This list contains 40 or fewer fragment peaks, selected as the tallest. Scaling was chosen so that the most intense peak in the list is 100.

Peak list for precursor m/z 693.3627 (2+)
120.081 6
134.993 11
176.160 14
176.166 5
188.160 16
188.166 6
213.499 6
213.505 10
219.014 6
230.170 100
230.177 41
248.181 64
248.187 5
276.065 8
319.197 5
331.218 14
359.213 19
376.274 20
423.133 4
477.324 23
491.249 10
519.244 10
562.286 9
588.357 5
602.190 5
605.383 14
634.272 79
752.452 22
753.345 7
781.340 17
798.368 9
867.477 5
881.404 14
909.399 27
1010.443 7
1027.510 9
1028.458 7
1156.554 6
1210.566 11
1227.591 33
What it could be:
1) (tmt)-EC(cam)DFQTK(tmt) (confidence 99%)
Mods: a TMT 6/10/11-plex tag on the N-terminus, carbamidomethylation on C2 and a TMT 6/10/11-plex tag on K7
Calculated monoisotopic mass: 1384.7062 Da
Share of listed intensity explained: 61%
Cleavages seen: 6 of 6
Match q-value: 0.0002
Ions assigned:
120.081 6 imm F
134.993 11 ?
176.160 14 ?
176.166 5 ?
188.160 16 ?
188.166 6 ?
213.499 6 ?
213.505 10 ?
219.014 6 ?
230.170 100 whole tag
230.177 41 ?
248.181 64 ?
248.187 5 ?
276.065 8 int. C(cam)D
319.197 5 ?
331.218 14 a1
359.213 19 b1
376.274 20 y1
423.133 4 int. C(cam)DF
477.324 23 y2
491.249 10 a2
519.244 10 b2
562.286 9 ?
588.357 5 y3-NH3
602.190 5 ?
605.383 14 y3
634.272 79 b3
752.452 22 y4
753.345 7 a4
781.340 17 b4
798.368 9 ?
867.477 5 y5
881.404 14 a5
909.399 27 b5
1010.443 7 b6
1027.510 9 y6
1028.458 7 ?
1156.554 6 ?
1210.566 11 ?
1227.591 33 ?

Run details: The sample comes from Mus musculus. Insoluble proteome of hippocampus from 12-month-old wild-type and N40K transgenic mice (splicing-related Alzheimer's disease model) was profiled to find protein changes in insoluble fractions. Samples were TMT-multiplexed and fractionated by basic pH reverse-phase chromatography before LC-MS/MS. Conditions of this sample: run type: fraction series; material: hippocampus; time: 12 months of age; extract: RIPA-insoluble fraction (8 M urea, 2% SDS); tmt mix: wild type and N40K transgenic; fraction: 30. The enzyme used for digestion was trypsin. Instrument: Q Exactive HF; fragmentation: HCD.